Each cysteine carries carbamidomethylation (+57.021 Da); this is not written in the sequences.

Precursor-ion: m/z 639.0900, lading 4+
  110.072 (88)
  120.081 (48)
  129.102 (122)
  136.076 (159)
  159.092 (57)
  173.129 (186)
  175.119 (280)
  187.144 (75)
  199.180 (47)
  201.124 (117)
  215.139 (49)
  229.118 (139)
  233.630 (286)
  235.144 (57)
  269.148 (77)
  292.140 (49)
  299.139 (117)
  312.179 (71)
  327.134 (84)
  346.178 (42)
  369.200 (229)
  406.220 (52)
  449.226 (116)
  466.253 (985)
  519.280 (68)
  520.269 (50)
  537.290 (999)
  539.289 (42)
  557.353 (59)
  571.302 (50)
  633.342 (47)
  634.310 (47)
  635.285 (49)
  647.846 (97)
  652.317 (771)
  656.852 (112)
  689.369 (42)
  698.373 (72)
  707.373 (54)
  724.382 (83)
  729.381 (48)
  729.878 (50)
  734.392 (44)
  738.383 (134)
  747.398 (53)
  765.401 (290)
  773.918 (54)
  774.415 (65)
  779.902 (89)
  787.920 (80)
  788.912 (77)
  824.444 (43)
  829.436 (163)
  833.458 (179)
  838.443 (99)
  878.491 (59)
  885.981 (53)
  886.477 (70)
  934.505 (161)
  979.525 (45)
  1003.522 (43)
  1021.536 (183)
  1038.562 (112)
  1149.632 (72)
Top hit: [+42.0106]-SLWKFETSKYYVTIIDAPGHR [fairly confident]
Share of listed intensity explained: 65% | Cleavages seen: 9 of 20 | Observed mass: 2552.331 Da | Order not fixed by the main ion series: S1-V12
Ion assignments: {"110.072": "immonium H", "120.081": "immonium F", "136.076": "immonium Y", "159.092": "immonium W", "173.129": "int VT-CO", "175.119": "y1", "201.124": "int VT", "215.139": "a2", "229.118": "int ID", "233.630": "y4^2", "269.148": "y5^2", "292.140": "int PGH", "299.139": "int YY-CO", "312.179": "y2", "327.134": "int YY", "369.200": "y3", "449.226": "y4-NH3", "466.253": "y4", "537.290": "y5", "634.310": "y6-H2O", "635.285": "y6-NH3", "652.317": "y6", "747.398": "y7-H2O", "765.401": "y7", "878.491": "y8", "979.525": "y9"}

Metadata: The biological material was derived from Homo sapiens. Method used for fragmentation: HCD.